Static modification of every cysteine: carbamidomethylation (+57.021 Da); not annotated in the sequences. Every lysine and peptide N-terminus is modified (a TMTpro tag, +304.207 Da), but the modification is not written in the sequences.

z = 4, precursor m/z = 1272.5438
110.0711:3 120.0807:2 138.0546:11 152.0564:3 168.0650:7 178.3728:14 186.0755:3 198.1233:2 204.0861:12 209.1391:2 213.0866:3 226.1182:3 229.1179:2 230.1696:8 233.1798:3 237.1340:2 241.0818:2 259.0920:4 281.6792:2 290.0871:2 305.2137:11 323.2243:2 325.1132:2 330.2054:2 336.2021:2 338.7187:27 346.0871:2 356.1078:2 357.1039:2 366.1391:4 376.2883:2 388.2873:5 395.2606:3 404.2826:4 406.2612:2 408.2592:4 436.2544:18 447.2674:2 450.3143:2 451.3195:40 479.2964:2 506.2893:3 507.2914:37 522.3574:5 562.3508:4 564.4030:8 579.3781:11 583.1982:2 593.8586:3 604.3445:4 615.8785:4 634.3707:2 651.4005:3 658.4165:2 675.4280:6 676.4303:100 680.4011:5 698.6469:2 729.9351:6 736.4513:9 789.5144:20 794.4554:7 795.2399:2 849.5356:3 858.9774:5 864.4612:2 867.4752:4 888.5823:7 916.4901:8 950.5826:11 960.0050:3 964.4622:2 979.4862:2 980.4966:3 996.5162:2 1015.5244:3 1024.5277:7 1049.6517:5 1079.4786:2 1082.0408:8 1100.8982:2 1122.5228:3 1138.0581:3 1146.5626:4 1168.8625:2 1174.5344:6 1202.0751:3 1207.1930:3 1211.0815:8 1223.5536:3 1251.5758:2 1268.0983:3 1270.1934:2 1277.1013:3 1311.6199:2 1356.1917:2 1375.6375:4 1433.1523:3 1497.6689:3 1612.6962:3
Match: MAPPPKEVEEDSEDEEMS(+79.97)EDEDDS(+79.97)S(+79.97)GEEEVVIPQK
Estimated probability: 0.90
Competing matches: none close
Modifications: phosphorylation on S18, phosphorylation on S24 and phosphorylation on S25 | Monoisotopic mass: 5086.1508 Da | Precursor error: -0.9 ppm | Share of listed intensity explained: 64% | From protein: Nucleolin (Ncl, P09405) | Neutral mass: 5086.146 Da | Order not shown by the fragments: P4-K6, M17-V30
Fragment ions: 198.1233: internal PQ-28; 226.1182: internal PQ; 229.1179: internal EV; 241.0818: internal EE-18; 259.0920: internal EE; 281.6792: y2-17^2; 305.2137: intact tag; 330.2054: y3-17^2; 338.7187: y3^2; 395.2606: y4^2; 408.2592: a1; 436.2544: b1; 451.3195: y1; 479.2964: a2; 507.2914: b2; 562.3508: y2-17; 579.3781: y2; 604.3445: b3; 615.8785: b6^2; 658.4165: y3-18; 676.4303: y3; 680.4011: b7^2; 729.9351: b8^2; 789.5144: y4; 794.4554: b9^2; 858.9774: b10^2; 888.5823: y5; 916.4901: b11^2; 960.0050: b12^2; 1015.5244: b13-18^2; 1024.5277: b13^2; 1082.0408: b14^2; 1138.0581: b15-17^2; 1146.5626: b15^2; 1202.0751: b16-18^2; 1211.0815: b16^2; 1268.0983: b17-17^2; 1375.6375: b19-98^2; 1433.1523: b20-98^2; 1497.6689: b21-98^2; 1612.6962: b23-98^2

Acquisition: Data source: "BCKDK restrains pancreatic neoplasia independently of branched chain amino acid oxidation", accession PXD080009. Taxon: Mus musculus. Conditions of this sample: material: pancreas tissue; extract: phosphopeptide enrichment (Fe-NTA). Proteins were proteolysed with trypsin. Peptides were fragmented with HCD and the spectra were recorded on Orbitrap Fusion Lumos.